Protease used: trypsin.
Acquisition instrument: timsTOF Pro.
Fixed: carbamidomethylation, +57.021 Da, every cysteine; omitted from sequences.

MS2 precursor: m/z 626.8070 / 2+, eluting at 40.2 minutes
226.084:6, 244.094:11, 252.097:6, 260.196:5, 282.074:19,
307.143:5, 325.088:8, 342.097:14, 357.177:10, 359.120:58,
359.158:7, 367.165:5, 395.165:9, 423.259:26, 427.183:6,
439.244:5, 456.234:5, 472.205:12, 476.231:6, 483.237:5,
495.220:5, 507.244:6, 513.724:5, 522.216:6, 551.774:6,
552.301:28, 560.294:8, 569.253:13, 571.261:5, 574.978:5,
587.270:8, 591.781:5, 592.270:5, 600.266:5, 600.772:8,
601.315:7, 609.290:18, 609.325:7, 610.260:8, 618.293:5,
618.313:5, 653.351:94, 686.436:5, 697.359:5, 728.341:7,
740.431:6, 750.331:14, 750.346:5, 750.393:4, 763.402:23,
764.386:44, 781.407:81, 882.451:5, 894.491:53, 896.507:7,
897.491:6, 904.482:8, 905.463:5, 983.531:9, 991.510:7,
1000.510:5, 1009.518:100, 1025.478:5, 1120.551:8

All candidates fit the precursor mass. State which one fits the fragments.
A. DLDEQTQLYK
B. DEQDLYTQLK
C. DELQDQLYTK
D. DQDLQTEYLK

DQDLQTEYLK, labeled D. Match counts for b and y ions: 1 for A, 1 for B, 0 for C and 11 for D.

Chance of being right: 0.99
Assignments: 226.084 -> b2-H2O; 244.094 -> b2; 260.196 -> y2; 342.097 -> b3-NH3; 357.177 -> int(QDL); 359.120 -> b3; 359.158 -> int(QTE); 423.259 -> y3; 439.244 -> y7-NH3²⁺; 472.205 -> b4; 507.244 -> int(TEYL); 522.216 -> int(QTEY); 552.301 -> y4; 560.294 -> y9-H2O²⁺; 600.266 -> b5; 618.293 -> parent-NH3²⁺; 653.351 -> y5; 763.402 -> y6-H2O; 764.386 -> y6-NH3; 781.407 -> y6; 894.491 -> y7; 991.510 -> y8-H2O; 1009.518 -> y8; 1120.551 -> y9-NH3